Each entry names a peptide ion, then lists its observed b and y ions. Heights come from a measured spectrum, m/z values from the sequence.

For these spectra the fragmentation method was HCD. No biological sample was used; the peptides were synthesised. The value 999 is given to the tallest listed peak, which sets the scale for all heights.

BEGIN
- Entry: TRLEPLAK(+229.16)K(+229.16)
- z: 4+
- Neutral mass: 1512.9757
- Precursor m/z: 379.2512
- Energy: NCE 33
#1 {250.645, 30} = b4++
#2 {258.156, 120} = b2+
#3 {299.171, 50} = b5++
#4 {338.907, 20} = y5+++
#5 {367.270, 210} = y2++
#6 {371.240, 120} = b3+
#7 {376.276, 190} = y1+
#8 {402.789, 999} = y3++
#9 {459.331, 290} = y4++
#10 {500.283, 360} = b4+
#11 {507.857, 190} = y5++
#12 {597.336, 100} = b5+
#13 {710.420, 20} = b6+
END

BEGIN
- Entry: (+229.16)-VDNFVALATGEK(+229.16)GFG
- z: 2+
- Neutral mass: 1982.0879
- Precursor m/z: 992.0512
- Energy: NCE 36
#1 {329.239, 394} = b1+
#2 {444.266, 999} = b2+
#3 {558.308, 515} = b3+
#4 {637.387, 454} = y4+
#5 {705.377, 818} = b4+
#6 {766.430, 61} = y5+
#7 {804.445, 818} = b5+
#8 {823.451, 484} = y6+
#9 {852.490, 242} = b12++
#10 {875.482, 848} = b6+
#11 {881.001, 121} = b13++
#12 {924.499, 484} = y7+
#13 {954.535, 182} = b14++
#14 {988.567, 484} = b7+
#15 {995.536, 636} = y8+
#16 {1059.604, 303} = b8+
#17 {1108.620, 303} = y9+
#18 {1160.651, 91} = b9+
#19 {1179.657, 484} = y10+
#20 {1278.725, 242} = y11+
#21 {1346.715, 121} = b11+
#22 {1425.794, 91} = y12+
#23 {1539.837, 151} = y13+
#24 {1654.864, 61} = y14+
END

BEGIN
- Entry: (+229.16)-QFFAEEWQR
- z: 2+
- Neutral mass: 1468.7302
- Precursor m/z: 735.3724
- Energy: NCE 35
#1 {175.119, 859} = y1+
#2 {303.178, 150} = y2+
#3 {358.229, 999} = b1+
#4 {489.257, 609} = y3+
#5 {505.297, 519} = b2+
#6 {618.299, 420} = y4+
#7 {652.366, 470} = b3+
#8 {723.403, 470} = b4+
#9 {747.342, 90} = y5+
#10 {818.379, 200} = y6+
#11 {852.445, 589} = b5+
#12 {965.448, 250} = y7+
#13 {981.488, 659} = b6+
#14 {1112.516, 350} = y8+
#15 {1167.567, 80} = b7+
END

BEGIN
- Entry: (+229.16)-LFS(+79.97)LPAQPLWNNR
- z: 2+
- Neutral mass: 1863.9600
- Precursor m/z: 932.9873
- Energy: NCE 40
#1 {175.119, 240} = y1+
#2 {289.162, 80} = y2+
#3 {343.254, 999} = b1+
#4 {403.205, 130} = y3+
#5 {490.323, 430} = b2+
#6 {589.284, 140} = y4+
#7 {702.368, 30} = y5+
#8 {799.421, 370} = y6+
#9 {927.480, 50} = y7+
#10 {998.517, 50} = y8+
#11 {1095.569, 669} = y9+
#12 {1208.653, 170} = y10+
END